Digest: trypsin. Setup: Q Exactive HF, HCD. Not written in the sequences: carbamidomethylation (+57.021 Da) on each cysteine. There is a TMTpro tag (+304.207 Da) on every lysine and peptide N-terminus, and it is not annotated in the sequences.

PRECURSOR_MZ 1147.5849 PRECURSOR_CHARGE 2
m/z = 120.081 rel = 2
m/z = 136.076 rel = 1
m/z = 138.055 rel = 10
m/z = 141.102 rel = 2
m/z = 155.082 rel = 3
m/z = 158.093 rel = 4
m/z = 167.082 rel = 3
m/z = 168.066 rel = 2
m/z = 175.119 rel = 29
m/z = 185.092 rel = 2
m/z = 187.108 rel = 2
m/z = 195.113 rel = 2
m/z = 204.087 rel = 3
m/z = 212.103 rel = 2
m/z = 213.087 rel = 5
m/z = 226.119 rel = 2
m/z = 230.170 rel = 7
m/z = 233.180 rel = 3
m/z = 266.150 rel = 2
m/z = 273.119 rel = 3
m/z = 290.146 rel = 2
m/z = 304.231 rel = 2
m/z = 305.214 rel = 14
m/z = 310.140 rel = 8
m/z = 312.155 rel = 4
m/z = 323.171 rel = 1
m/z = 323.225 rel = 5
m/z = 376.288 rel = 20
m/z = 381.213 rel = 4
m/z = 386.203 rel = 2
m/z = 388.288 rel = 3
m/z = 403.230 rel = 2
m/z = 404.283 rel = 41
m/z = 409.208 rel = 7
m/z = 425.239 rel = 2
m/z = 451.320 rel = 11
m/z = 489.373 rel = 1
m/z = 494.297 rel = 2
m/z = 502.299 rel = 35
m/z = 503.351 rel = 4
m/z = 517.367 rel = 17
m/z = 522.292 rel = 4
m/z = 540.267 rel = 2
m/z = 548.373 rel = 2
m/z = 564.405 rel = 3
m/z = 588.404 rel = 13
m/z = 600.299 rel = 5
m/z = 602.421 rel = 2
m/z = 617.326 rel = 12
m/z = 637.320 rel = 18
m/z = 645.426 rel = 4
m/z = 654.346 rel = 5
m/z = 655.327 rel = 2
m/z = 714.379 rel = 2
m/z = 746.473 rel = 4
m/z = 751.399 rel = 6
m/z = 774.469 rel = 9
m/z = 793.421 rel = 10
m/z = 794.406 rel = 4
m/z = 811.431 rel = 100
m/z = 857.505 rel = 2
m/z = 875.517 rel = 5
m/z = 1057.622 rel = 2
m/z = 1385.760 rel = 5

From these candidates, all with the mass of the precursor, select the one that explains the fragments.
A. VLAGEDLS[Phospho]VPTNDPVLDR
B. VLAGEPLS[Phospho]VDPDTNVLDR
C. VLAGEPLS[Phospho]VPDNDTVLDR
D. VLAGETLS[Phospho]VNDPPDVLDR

Option D: VLAGETLS[Phospho]VNDPPDVLDR.

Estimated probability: 0.95
Ion assignments:
y1-NH3+: 158.093
y1+: 175.119
DP-CO internal: 185.092
PP internal: 195.113
DP internal: 213.087
y2-NH3+: 273.119
y2+: 290.146
whole tag: 305.214
DPP internal: 310.140
PDV internal: 312.155
a1+: 376.288
y3-NH3+: 386.203
y3+: 403.230
b1+: 404.283
PPDV internal: 409.208
PDVL internal: 425.239
a2+: 489.373
y4+: 502.299
b2+: 517.367
PPDVL internal: 522.292
PDVLD internal: 540.267
b3+: 588.404
y5-NH3+: 600.299
y5+: 617.326
PPDVLD internal: 637.320
b4+: 645.426
y6+: 714.379
a5+: 746.473
b5+: 774.469
y7-H2O+: 793.421
y7-NH3+: 794.406
y7+: 811.431
b6-H2O+: 857.505
b6+: 875.517
b8-H3PO4+: 1057.622
b11-H3PO4+: 1385.760